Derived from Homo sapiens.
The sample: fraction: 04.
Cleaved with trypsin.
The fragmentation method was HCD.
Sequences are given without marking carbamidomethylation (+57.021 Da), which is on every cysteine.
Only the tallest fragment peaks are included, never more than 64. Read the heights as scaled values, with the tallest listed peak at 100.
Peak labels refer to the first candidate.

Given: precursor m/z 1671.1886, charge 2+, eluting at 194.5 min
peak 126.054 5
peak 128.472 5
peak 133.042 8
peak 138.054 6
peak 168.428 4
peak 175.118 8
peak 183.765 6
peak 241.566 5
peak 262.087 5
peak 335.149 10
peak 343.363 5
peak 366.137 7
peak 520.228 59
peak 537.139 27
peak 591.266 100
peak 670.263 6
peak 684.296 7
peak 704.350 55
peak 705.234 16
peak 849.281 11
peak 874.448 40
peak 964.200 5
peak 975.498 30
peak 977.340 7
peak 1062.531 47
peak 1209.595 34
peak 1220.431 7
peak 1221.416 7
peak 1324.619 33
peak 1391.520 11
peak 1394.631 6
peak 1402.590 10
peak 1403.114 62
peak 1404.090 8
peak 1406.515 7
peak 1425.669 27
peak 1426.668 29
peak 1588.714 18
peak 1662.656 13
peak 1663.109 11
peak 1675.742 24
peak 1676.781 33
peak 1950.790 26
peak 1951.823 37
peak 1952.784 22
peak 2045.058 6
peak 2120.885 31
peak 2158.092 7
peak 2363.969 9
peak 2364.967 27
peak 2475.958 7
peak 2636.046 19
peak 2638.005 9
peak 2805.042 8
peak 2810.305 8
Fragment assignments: a1 133.042; y1 175.118; b2 262.087; y2 335.149; y4 520.228; b4 537.139; y5 591.266; y6 704.350; b6 705.234; b8 849.281; y8 874.448; y9 975.498; b9 977.340; y10 1062.531; y11 1209.595; b11 1220.431; y12 1324.619; y26++ 1402.590; y13 1425.669; y13 13C 1426.668; y14 1588.714; y15 1675.742; y17 1950.790; y19 2120.885; y21 2363.969; y21 13C 2364.967
Possible sequences:
1) CTCDPAGSQNEGICDSYTDFSTGLIAGQCR as its M+1 isotope [80%]
2) CTCDPAGSQN(+0.98)EGICDSYTDFSTGLIAGQCR [5%]
Species: Homo sapiens